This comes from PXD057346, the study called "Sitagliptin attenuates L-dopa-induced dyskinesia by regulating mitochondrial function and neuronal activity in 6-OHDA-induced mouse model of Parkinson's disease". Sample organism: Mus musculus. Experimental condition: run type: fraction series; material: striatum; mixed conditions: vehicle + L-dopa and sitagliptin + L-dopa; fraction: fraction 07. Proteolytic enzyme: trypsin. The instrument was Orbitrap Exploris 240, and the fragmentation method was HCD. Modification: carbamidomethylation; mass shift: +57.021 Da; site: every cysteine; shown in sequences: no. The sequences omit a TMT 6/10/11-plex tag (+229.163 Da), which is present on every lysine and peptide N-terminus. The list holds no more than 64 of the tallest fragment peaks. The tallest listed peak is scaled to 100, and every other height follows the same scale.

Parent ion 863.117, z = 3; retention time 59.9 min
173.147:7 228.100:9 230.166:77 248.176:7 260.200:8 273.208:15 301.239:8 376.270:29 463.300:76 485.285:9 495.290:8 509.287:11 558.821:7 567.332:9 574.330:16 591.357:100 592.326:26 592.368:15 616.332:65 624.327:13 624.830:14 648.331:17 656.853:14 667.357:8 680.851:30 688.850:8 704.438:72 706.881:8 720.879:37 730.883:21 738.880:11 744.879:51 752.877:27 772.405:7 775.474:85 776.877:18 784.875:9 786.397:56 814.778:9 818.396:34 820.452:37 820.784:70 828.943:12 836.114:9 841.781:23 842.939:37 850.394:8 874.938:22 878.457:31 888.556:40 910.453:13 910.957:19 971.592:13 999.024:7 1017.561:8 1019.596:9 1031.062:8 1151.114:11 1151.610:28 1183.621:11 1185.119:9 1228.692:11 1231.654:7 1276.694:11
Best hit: M(+15.99)SMKEVDEQM(+15.99)LAIQSK (medium, 70%); else MSM(+15.99)KEVDEQM(+15.99)LAIQSK (very low, 25%)
The peaks do not settle the modification site.
Protein match: Tubulin beta-3 chain (Tubb3, Q9ERD7); Protein positions: 321-336
Peak assignments for the first candidate: 230.166 -> cleaved tag, 376.270 -> y1, 463.300 -> y2, 574.330 -> y3-17, 591.357 -> y3, 648.331 -> b7^2+, 704.438 -> y4, 775.474 -> y5, 776.877 -> b9^2+, 841.781 -> parent-64^3+, 850.394 -> b10^2+, 888.556 -> y6, 971.592 -> y7-64, 1017.561 -> b5-64, 1228.692 -> y9-64, 1231.654 -> b7-64